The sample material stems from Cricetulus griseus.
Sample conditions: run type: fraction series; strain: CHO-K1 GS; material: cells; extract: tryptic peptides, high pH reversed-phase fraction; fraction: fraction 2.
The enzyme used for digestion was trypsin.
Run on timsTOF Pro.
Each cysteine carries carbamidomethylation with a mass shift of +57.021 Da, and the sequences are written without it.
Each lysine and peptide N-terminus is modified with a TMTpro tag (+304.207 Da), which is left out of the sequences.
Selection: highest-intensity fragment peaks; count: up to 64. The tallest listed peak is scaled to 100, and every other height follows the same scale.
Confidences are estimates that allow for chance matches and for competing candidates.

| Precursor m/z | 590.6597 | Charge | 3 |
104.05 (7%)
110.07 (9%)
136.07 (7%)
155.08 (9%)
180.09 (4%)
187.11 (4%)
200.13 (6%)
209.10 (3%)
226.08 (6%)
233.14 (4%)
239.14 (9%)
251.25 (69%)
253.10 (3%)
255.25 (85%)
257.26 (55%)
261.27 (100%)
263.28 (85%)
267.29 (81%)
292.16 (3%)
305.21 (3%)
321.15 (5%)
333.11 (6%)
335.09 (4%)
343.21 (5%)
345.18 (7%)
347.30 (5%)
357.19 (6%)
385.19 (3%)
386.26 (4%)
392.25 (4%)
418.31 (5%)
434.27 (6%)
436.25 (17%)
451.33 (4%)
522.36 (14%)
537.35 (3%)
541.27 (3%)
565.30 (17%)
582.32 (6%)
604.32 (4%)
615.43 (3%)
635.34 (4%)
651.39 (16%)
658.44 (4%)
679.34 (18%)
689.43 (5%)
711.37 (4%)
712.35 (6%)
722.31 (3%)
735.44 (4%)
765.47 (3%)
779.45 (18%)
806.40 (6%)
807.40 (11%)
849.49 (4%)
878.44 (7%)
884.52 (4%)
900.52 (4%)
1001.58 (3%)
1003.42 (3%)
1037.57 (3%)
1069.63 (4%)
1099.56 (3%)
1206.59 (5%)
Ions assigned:
y1 451.33
y2 522.36
y3 651.39
y4 779.45
b1 436.25
b2 565.30
b3 679.34
b4 807.40
b5 878.44
imm M 104.05
Likeliest peptide: MENQALQEAK [99%]
PTMs: only the fixed ones
Calculated mass: 1768.9639 Da
Matched intensity: 15%
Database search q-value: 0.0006
Neutral mass: 1768.957 Da